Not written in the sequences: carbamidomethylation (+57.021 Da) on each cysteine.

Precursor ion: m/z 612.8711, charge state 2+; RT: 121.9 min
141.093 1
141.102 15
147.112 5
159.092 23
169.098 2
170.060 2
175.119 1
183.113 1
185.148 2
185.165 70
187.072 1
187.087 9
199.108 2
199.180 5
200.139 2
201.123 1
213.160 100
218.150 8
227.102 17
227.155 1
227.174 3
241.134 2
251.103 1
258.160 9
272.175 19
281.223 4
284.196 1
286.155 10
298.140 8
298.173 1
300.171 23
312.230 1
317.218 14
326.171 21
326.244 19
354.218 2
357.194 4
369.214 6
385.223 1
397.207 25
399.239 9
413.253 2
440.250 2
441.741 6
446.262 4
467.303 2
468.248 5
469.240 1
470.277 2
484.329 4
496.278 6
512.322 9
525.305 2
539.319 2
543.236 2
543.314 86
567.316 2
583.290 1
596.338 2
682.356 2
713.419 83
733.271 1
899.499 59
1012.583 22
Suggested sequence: VLLWVAPEVAK 0.99
Bond coverage: 8 of 10 | Taxon: Bdellovibrio bacteriovorus | Precursor neutral mass: 1223.728 Da
Fragment matches:
m/z 147.112: y1+
m/z 218.150: y2+
m/z 317.218: y3+
m/z 446.262: y4+
m/z 543.314: y5+
m/z 713.419: y7+
m/z 899.499: y8+
m/z 1012.583: y9+
m/z 213.160: b2+
m/z 326.244: b3+
m/z 512.322: b4+
m/z 200.139: y2-H2O+
m/z 201.123: y2-NH3+
m/z 525.305: y5-H2O+
m/z 596.338: y6-H2O+
m/z 441.741: y8-NH3++
m/z 185.165: a2+
m/z 484.329: a4+
m/z 141.102: internal-AP-CO
m/z 169.098: internal-AP
m/z 199.108: internal-PE-CO
m/z 199.180: internal-LL-CO
m/z 227.102: internal-PE
m/z 227.174: internal-LL
m/z 258.160: internal-WV-CO
m/z 272.175: internal-LW-CO
m/z 286.155: internal-WV
m/z 298.140: internal-APE
m/z 300.171: internal-LW
m/z 326.171: internal-PEV
m/z 357.194: internal-WVA
m/z 397.207: internal-VAPE
m/z 399.239: internal-LWV
m/z 413.253: internal-LLW
m/z 470.277: internal-LWVA
m/z 159.092: imm W

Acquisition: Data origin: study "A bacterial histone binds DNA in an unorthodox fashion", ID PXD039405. The sample: organism: Bdellovibrio bacteriovorus; material: cells; extract: whole cell extract; method: Q Exactive, HCD, 120 min gradient. Digestion was done with trypsin. Fragment ions were generated by HCD.